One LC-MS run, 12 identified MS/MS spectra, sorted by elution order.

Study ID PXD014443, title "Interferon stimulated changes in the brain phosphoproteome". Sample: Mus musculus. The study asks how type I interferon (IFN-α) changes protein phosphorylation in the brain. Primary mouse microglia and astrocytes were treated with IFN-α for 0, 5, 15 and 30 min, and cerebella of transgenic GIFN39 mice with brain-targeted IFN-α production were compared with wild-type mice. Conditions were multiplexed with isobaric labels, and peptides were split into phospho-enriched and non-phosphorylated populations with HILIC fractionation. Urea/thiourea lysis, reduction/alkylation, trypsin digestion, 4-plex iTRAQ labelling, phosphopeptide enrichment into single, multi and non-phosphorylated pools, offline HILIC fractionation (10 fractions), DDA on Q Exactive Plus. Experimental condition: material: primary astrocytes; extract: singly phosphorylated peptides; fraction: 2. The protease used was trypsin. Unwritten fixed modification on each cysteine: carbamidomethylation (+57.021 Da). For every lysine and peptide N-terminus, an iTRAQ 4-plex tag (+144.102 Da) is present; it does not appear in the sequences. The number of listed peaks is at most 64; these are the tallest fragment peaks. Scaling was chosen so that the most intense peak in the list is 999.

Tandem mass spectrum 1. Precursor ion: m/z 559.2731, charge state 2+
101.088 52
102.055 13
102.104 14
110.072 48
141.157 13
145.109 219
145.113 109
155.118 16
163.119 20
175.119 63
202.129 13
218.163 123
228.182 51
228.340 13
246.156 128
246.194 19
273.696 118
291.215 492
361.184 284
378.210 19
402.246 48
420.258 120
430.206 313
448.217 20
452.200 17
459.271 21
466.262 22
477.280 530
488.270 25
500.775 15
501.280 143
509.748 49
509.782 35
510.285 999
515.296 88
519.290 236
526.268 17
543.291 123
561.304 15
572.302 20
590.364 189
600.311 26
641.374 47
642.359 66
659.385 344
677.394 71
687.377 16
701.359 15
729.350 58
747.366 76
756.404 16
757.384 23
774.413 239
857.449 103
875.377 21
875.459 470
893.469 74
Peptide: TDS[Phospho]IGEK [very high]
Peak assignments:
* 102.055 = imm. E
* 145.109 = cleaved tag
* 218.163 = a1
* 246.156 = b1
* 291.215 = y1
* 361.184 = b2
* 402.246 = y2-H2O
* 420.258 = y2
* 430.206 = b3-H3PO4
* 459.271 = y3-H2O
* 477.280 = y3
* 510.285 = prec-H3PO4^2+
* 543.291 = b4-H3PO4
* 590.364 = y4
* 600.311 = b5-H3PO4
* 659.385 = y5-H3PO4
* 729.350 = b6-H3PO4
* 774.413 = y6-H3PO4

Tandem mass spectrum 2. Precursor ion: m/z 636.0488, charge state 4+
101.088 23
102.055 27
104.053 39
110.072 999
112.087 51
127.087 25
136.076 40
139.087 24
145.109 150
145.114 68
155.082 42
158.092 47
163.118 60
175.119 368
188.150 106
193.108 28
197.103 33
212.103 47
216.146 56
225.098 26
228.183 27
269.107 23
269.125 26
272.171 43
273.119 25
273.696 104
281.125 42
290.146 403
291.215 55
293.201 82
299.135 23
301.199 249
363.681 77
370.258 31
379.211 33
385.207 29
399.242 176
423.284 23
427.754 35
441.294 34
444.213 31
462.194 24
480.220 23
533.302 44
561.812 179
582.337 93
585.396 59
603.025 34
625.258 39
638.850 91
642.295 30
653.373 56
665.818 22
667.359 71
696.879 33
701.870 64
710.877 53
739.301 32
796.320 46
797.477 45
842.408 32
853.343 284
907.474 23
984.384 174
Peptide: APKPDGPGGGPGGSHMGGNYGDDR [very high]
Peak assignments:
* 104.053 = imm. M
* 110.072 = imm. H
* 112.087 = imm. R-NH3
* 127.087 = internal GP-CO
* 136.076 = imm. Y
* 145.109 = cleaved tag
* 155.082 = internal GP
* 158.092 = y1-NH3
* 175.119 = y1
* 188.150 = a1
* 197.103 = internal SH-CO
* 212.103 = internal GPG
* 216.146 = b1
* 225.098 = internal SH
* 269.107 = internal HM
* 269.125 = internal GPGG
* 273.119 = y2-NH3
* 290.146 = y2
* 293.201 = b3^2+
* 299.135 = internal PGGS
* 370.258 = internal PK
* 399.242 = b5^2+
* 427.754 = b6^2+
* 462.194 = y4
* 533.302 = b9^2+
* 561.812 = b10^2+
* 582.337 = internal PKPD
* 585.396 = b3
* 625.258 = y5
* 638.850 = b12^2+
* 667.359 = b13^2+
* 701.870 = b14-H2O^2+
* 710.877 = b14^2+
* 739.301 = y6
* 796.320 = y7
* 797.477 = b5
* 853.343 = y8
* 984.384 = y9

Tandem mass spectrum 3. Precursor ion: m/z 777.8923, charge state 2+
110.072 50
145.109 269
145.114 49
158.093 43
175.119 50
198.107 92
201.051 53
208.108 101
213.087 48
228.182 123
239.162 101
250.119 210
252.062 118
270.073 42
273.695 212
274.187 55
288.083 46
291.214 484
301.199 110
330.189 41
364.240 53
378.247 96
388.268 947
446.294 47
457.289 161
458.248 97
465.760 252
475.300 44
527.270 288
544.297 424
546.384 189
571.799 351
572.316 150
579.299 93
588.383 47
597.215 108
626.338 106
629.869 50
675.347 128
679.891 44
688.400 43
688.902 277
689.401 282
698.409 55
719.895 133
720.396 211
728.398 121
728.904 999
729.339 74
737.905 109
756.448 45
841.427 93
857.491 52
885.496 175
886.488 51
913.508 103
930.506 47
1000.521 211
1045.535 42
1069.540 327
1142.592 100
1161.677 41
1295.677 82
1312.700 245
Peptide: RAGDVLEDS[Phospho]PK [very high]
Peak assignments:
* 145.109 = cleaved tag
* 274.187 = y1-NH3
* 291.214 = y1
* 388.268 = y2
* 457.289 = y3-H3PO4
* 527.270 = b4-NH3
* 544.297 = b4
* 572.316 = y4-H3PO4
* 626.338 = b5-NH3
* 728.904 = prec-H3PO4^2+
* 756.448 = b6
* 857.491 = a7
* 885.496 = b7
* 913.508 = y7-H3PO4
* 1000.521 = b8
* 1069.540 = b9-H3PO4

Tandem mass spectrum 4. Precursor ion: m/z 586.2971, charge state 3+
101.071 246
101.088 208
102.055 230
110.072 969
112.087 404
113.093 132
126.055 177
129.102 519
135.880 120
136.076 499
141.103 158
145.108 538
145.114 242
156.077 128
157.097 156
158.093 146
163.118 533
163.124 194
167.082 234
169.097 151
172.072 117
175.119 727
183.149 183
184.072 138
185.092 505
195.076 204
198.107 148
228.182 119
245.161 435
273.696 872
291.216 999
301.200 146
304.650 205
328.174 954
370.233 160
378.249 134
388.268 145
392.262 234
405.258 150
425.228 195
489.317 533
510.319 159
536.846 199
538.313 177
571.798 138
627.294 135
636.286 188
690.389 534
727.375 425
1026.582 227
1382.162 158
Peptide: GGS[Phospho]PLTTTQGGSPTK [very high]
Peak assignments:
* 101.071 = imm. Q
* 145.108 = cleaved tag
* 245.161 = y3^2+
* 291.216 = y1
* 328.174 = b3-H3PO4
* 392.262 = y2
* 425.228 = b4-H3PO4
* 489.317 = y3
* 538.313 = b5-H3PO4
* 636.286 = b5
* 690.389 = y6

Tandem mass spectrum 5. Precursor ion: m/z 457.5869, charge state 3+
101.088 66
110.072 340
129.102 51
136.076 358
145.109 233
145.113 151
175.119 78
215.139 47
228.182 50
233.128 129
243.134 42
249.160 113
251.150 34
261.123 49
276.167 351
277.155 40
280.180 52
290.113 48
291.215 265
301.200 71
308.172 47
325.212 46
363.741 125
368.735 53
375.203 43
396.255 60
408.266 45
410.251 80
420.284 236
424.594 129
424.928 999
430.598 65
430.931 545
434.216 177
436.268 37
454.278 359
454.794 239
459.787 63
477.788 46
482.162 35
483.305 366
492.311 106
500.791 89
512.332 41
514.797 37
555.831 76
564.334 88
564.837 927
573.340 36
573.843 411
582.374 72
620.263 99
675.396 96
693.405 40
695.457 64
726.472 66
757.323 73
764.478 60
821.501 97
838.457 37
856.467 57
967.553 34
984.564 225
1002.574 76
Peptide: YGS[Phospho]LKYK [very high]
Peak assignments:
* 136.076 = imm. Y
* 145.109 = cleaved tag
* 280.180 = a1
* 291.215 = y1
* 308.172 = b1
* 363.741 = y3^2+
* 410.251 = b5-H3PO4^2+
* 420.284 = y4^2+
* 424.928 = prec-H3PO4^3+
* 434.216 = b3-H3PO4
* 436.268 = y2-H2O
* 454.278 = y2
* 454.794 = y5-H3PO4^2+
* 483.305 = y6-H3PO4^2+
* 726.472 = y3

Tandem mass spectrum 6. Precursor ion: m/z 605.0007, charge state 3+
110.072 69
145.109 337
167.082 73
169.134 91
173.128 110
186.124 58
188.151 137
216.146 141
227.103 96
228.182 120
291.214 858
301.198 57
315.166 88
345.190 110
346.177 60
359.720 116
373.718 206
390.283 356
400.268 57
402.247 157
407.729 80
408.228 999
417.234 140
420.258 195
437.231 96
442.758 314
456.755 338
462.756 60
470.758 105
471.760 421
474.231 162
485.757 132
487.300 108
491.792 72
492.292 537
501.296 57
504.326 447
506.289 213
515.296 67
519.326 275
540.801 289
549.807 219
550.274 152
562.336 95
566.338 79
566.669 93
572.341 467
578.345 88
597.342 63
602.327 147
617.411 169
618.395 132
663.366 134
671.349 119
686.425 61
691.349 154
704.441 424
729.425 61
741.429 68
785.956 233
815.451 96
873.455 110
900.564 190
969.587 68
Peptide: AEEKS[Phospho]PVSINVK [very high]
Peak assignments:
* 145.109 = cleaved tag
* 188.151 = a1
* 216.146 = b1
* 291.214 = y1
* 315.166 = internal SIN
* 345.190 = b2
* 373.718 = b4^2+
* 390.283 = y2
* 402.247 = internal EK
* 408.228 = b5-H3PO4^2+
* 456.755 = b6-H3PO4^2+
* 474.231 = b3
* 487.300 = y3-NH3
* 504.326 = y3
* 506.289 = b7-H3PO4^2+
* 549.807 = b8-H3PO4^2+
* 572.341 = prec-H3PO4^3+
* 617.411 = y4
* 663.366 = b10-H3PO4^2+
* 686.425 = y5-H2O
* 704.441 = y5
* 815.451 = b5-H3PO4
* 900.564 = y7
* 969.587 = y8-H3PO4

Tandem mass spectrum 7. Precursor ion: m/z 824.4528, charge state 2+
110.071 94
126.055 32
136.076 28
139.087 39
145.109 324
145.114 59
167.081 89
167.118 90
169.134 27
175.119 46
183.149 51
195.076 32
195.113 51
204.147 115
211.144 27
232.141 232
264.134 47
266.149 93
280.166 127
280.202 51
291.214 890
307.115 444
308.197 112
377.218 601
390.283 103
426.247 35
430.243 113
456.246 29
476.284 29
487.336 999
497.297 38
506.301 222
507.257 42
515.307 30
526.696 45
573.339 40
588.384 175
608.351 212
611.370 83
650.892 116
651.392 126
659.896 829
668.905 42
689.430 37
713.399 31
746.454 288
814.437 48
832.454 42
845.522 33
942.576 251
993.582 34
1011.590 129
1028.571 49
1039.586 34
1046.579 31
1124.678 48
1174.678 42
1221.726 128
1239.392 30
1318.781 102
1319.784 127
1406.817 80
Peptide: SPPLS[Phospho]PVGTTPVK [very high]
Peak assignments:
* 145.109 = cleaved tag
* 167.118 = internal PP-CO
* 183.149 = internal PL-CO
* 195.113 = internal PP
* 204.147 = a1
* 211.144 = internal PL
* 232.141 = b1
* 291.214 = y1
* 308.197 = internal PPL
* 390.283 = y2
* 426.247 = b3
* 456.246 = internal PVGTT
* 487.336 = y3
* 506.301 = y9-H3PO4^2+
* 588.384 = y4
* 608.351 = b5-H3PO4
* 611.370 = y11-H3PO4^2+
* 659.896 = y12-H3PO4^2+
* 689.430 = y5
* 746.454 = y6
* 845.522 = y7
* 942.576 = y8
* 1011.590 = y9-H3PO4
* 1124.678 = y10-H3PO4
* 1221.726 = y11-H3PO4
* 1318.781 = y12-H3PO4
* 1319.784 = y12-H3PO4 iso1

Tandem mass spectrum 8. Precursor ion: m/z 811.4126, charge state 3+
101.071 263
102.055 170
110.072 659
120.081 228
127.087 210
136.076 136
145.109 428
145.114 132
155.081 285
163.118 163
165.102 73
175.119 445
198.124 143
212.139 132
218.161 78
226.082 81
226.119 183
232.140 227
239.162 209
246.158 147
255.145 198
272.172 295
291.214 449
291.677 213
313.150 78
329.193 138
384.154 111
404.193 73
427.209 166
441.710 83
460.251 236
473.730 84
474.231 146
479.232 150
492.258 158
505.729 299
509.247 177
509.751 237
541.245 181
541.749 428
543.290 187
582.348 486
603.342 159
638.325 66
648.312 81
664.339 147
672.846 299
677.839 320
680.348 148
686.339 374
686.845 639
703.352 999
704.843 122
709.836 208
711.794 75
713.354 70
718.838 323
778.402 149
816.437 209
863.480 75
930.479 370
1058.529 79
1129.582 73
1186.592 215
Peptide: TPRT[Phospho]PTTPGLGAQNLPNGYPR [high]
Peak assignments:
* 101.071 = imm. Q
* 136.076 = imm. Y
* 145.109 = cleaved tag
* 175.119 = y1
* 218.161 = a1
* 246.158 = b1
* 255.145 = y2-NH3
* 272.172 = y2
* 291.677 = b4-H3PO4^2+
* 492.258 = y4
* 582.348 = b4-H3PO4
* 603.342 = b11-H3PO4^2+
* 703.352 = y6
* 816.437 = y7
* 930.479 = y8
* 1058.529 = y9
* 1129.582 = y10
* 1186.592 = y11

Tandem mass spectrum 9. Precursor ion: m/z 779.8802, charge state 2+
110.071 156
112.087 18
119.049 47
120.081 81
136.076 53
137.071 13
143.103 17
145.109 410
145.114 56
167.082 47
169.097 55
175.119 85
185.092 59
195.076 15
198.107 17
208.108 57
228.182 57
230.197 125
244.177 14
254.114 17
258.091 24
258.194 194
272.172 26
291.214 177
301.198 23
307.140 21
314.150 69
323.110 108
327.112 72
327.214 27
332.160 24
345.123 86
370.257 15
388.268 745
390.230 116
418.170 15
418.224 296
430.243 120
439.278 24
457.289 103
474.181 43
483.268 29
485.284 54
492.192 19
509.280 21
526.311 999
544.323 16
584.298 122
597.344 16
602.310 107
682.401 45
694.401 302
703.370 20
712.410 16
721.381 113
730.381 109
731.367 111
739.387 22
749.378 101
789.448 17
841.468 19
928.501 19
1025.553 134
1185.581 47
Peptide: LCPSFPASS[Phospho]PK [high]
Peak assignments:
* 120.081 = imm. F
* 145.109 = cleaved tag
* 230.197 = a1
* 258.194 = b1
* 291.214 = y1
* 314.150 = internal PSF-H2O
* 327.112 = internal CPS-H2O
* 332.160 = internal PSF
* 345.123 = internal CPS
* 370.257 = y2-H2O
* 388.268 = y2
* 390.230 = a2
* 418.224 = b2
* 430.243 = y7-H3PO4^2+
* 457.289 = y3-H3PO4
* 492.192 = internal CPSF
* 544.323 = y4-H3PO4
* 584.298 = b4-H2O
* 602.310 = b4
* 712.410 = y6-H3PO4
* 721.381 = a5
* 731.367 = b5-H2O
* 749.378 = b5

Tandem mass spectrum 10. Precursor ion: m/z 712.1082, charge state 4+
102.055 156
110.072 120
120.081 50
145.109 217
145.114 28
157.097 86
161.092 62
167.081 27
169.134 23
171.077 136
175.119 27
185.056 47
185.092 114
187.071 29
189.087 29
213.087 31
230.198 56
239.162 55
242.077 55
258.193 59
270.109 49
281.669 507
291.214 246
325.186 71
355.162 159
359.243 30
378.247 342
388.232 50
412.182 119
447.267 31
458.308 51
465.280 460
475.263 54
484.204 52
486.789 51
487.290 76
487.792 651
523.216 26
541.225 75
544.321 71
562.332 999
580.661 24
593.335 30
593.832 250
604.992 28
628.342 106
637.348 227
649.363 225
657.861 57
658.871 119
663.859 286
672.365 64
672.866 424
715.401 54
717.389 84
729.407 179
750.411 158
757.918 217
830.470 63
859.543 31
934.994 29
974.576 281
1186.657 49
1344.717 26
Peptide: ITVEKDPDSALGIS[Phospho]DGETSPSSK [very high]
Peak assignments:
* 102.055 = imm. E
* 145.109 = cleaved tag
* 157.097 = internal SP-CO
* 161.092 = internal TS-CO
* 167.081 = internal SP-H2O
* 171.077 = internal TS-H2O
* 185.092 = internal SP
* 187.071 = internal GE
* 189.087 = internal TS
* 213.087 = internal DP
* 230.198 = a1
* 258.193 = b1
* 281.669 = y4^2+
* 291.214 = y1
* 325.186 = y5^2+
* 359.243 = b2
* 378.247 = y2
* 388.232 = internal KD
* 447.267 = y3-H2O
* 458.308 = b3
* 465.280 = y3
* 487.792 = b6^2+
* 544.321 = y4-H2O
* 562.332 = y4
* 593.832 = b8^2+
* 628.342 = b9-H2O^2+
* 637.348 = b9^2+
* 649.363 = y5
* 663.859 = b10-H2O^2+
* 672.866 = b10^2+
* 729.407 = b11^2+
* 750.411 = y6
* 757.918 = b12^2+
* 859.543 = b5
* 934.994 = b16-H3PO4^2+
* 974.576 = b6
* 1186.657 = b8
* 1344.717 = b10

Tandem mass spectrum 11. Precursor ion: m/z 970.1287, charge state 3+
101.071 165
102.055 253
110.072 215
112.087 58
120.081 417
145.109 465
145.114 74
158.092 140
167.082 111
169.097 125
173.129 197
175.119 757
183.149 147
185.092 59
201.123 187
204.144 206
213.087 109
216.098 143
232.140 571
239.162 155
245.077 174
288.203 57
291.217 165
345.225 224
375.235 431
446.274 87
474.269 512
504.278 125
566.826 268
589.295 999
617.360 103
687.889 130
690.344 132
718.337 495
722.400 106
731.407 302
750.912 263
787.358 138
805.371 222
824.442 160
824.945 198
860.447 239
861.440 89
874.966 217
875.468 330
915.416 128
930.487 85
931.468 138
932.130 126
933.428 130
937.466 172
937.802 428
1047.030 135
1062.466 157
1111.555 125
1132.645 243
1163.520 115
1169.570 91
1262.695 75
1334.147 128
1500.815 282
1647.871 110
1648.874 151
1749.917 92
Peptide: SLEDESQETFGS[Phospho]LEKENLESLR [very high]
Peak assignments:
* 101.071 = imm. Q
* 102.055 = imm. E
* 112.087 = imm. R-NH3
* 120.081 = imm. F
* 145.109 = cleaved tag
* 158.092 = y1-NH3
* 173.129 = internal SL-CO
* 175.119 = y1
* 201.123 = internal SL
* 204.144 = a1
* 216.098 = internal SQ
* 232.140 = b1
* 245.077 = internal ED
* 288.203 = y2
* 345.225 = b2
* 375.235 = y3
* 446.274 = a3
* 474.269 = b3
* 504.278 = y4
* 566.826 = y8^2+
* 589.295 = b4
* 617.360 = y5
* 687.889 = y10^2+
* 690.344 = a5
* 718.337 = b5
* 722.400 = y11-H3PO4^2+
* 731.407 = y6
* 750.912 = y12-H3PO4^2+
* 787.358 = b6-H2O
* 805.371 = b6
* 824.442 = y13-H3PO4^2+
* 824.945 = y13-H3PO4^2+ iso1
* 860.447 = y7
* 874.966 = y14-H3PO4^2+
* 875.468 = y14-H3PO4^2+ iso1
* 915.416 = b7-H2O
* 933.428 = b7
* 937.466 = prec-H3PO4^3+
* 937.802 = prec-H3PO4^3+ iso1
* 1047.030 = y17-H3PO4^2+
* 1062.466 = b8
* 1111.555 = y18-H3PO4^2+
* 1132.645 = y8
* 1163.520 = b9
* 1500.815 = y12-H3PO4
* 1647.871 = y13-H3PO4
* 1648.874 = y13-H3PO4 iso1

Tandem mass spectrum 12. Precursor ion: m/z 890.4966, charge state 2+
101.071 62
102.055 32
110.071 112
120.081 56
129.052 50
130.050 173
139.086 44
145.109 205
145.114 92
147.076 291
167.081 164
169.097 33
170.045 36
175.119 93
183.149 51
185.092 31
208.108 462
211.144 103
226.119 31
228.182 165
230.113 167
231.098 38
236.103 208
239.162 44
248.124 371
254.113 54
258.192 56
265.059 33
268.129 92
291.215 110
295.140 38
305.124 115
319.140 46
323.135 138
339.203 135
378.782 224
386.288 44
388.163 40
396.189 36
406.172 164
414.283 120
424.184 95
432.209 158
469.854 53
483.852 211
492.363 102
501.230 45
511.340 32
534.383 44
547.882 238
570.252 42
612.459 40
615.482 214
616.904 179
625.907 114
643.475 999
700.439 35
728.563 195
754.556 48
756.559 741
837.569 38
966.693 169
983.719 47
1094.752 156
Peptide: LLKLPLQSS[Phospho]PSTQ [high] or LLKLPLQS[Phospho]SPSTQ [very low]
Localization is not certain.
Peak assignments (first sequence):
* 101.071 = imm. Q
* 130.050 = y1-NH3
* 145.109 = cleaved tag
* 147.076 = y1
* 167.081 = internal PS-H2O
* 183.149 = internal LP-CO
* 185.092 = internal PS
* 211.144 = internal LP
* 230.113 = y2-H2O
* 231.098 = y2-NH3
* 248.124 = y2
* 258.192 = b1
* 265.059 = internal S[Phospho]P
* 339.203 = internal PLQ
* 386.288 = internal LK
* 432.209 = y4
* 483.852 = b6^2+
* 501.230 = y5-H3PO4
* 547.882 = b7^2+
* 615.482 = a3
* 625.907 = b9-H3PO4^2+
* 643.475 = b3
* 728.563 = a4
* 756.559 = b4
* 966.693 = b6
* 1094.752 = b7